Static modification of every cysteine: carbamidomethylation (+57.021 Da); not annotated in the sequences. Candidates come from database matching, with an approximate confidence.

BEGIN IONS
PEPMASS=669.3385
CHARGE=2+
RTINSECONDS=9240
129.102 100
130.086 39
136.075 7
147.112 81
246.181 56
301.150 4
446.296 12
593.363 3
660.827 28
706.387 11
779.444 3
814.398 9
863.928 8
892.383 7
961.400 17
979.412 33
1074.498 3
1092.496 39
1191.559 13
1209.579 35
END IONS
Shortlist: {"KGDEEWFSIVK": "confident"}
Precursor mass error: -2.9 ppm; Share of listed intensity explained: 93%; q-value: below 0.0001; Protein: Amino-acid ABC transporter-binding protein YhdW (yhdW, Q88NB5); Location: 234-244; Measured neutral mass: 1336.662 Da; Residues whose order the peaks leave open: G2-D3
Annotated peaks:
* 129.10 = y1-H2O
* 130.09 = y1-NH3
* 147.11 = y1
* 246.18 = y2
* 301.15 = b3
* 446.30 = y4
* 593.36 = y5
* 660.83 = parent-NH3 2+
* 779.44 = y6
* 892.38 = b7
* 961.40 = b8-H2O
* 979.41 = b8
* 1092.50 = b9
* 1191.56 = b10
* 1209.58 = y10

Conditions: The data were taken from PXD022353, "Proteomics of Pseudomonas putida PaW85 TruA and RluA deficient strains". Biological source: Pseudomonas putida KT2440. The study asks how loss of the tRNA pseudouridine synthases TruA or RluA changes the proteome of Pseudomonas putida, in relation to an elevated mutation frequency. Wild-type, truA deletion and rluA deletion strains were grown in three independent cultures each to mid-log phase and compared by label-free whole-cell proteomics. The sample: strain: PaW85 (KT2440 isogenic); material: whole cells; genotype: truA deletion; medium: M9 glucose + casamino acids; time: mid-log phase. Protein digestion was performed with trypsin. MS/MS acquired on LTQ Orbitrap XL.